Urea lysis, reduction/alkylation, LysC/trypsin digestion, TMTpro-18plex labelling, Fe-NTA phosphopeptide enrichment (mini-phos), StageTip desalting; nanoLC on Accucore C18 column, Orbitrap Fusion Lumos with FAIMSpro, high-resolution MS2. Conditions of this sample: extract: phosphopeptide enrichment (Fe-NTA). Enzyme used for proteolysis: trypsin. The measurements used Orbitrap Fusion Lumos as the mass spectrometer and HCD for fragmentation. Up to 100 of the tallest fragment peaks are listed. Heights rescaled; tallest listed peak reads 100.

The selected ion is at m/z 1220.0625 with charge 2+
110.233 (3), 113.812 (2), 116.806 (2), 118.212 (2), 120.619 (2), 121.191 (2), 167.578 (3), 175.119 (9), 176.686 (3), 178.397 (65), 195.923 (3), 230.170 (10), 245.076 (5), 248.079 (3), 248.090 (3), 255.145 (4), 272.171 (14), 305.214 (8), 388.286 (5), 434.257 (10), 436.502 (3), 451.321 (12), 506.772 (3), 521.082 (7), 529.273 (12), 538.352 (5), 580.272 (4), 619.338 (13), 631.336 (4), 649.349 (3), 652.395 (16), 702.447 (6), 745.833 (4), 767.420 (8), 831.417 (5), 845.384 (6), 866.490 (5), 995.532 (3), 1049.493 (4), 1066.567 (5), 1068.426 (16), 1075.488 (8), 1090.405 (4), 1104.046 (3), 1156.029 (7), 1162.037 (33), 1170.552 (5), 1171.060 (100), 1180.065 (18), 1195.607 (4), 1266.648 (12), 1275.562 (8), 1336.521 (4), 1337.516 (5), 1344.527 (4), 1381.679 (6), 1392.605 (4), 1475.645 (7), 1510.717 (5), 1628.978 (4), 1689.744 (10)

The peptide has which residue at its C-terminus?
The residue is lysine (K).

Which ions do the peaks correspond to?
y1 at 451.321; y2 at 538.352; y3 at 652.395; y4 at 767.420; y5 at 866.490; y6 at 995.532; y7 at 1066.567; y8 at 1195.607; y9 at 1266.648; y10 at 1381.679; y11 at 1510.717; b1 at 434.257; b3-H3PO4 at 631.336; b5-H3PO4 at 831.417; b7-H3PO4 at 1075.488; b9-H3PO4 at 1275.562; b11-H3PO4 at 1475.645; b13-H3PO4 at 1689.744; precursor-H3PO4++ at 1171.060; internal ED at 245.076; whole tag at 305.214

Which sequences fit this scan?
  (+304.21)-EQS(+79.97)AEEDAEAEVDNSK(+304.21): 99%

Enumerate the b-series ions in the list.
b1.